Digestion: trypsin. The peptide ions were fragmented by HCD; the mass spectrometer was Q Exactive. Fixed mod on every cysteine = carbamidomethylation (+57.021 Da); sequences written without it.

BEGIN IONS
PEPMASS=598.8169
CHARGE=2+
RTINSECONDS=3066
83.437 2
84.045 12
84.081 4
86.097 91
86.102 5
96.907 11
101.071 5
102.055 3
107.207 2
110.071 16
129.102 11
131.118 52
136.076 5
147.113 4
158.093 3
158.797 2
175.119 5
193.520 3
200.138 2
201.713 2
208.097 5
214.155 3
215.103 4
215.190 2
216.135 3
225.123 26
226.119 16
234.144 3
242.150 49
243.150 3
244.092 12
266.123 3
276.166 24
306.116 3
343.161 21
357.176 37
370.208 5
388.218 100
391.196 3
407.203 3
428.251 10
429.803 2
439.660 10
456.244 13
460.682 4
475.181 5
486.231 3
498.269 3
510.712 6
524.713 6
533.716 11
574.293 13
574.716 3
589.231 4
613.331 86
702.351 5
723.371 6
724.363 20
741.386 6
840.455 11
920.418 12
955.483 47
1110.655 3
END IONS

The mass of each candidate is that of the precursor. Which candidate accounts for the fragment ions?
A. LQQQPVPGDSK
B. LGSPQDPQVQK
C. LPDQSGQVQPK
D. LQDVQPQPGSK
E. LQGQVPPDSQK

(D)
Matched b and y ions per candidate: 6 for A, 1 for B, 1 for C, 10 for D and 4 for E.

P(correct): 0.99
Peak labels: {"y1": 147.11, "y2": 234.14, "y4": 388.22, "y6": 613.33, "y7": 741.39, "y8": 840.46, "y9": 955.48, "b2": 242.15, "b3": 357.18, "b4": 456.24, "y1-H2O": 129.10, "y2-H2O": 216.14, "y4-H2O": 370.21, "y5-H2O": 498.27, "y7-H2O": 723.37, "y7-NH3": 724.36, "b2-NH3": 225.12, "a2": 214.16, "a4": 428.25, "int. DV": 215.10, "int. QP": 226.12, "int. QD": 244.09, "int. QDV": 343.16, "immonium Q-NH3": 84.05, "immonium K-NH3": 84.08, "immonium L/I": 86.10, "immonium Q": 101.07}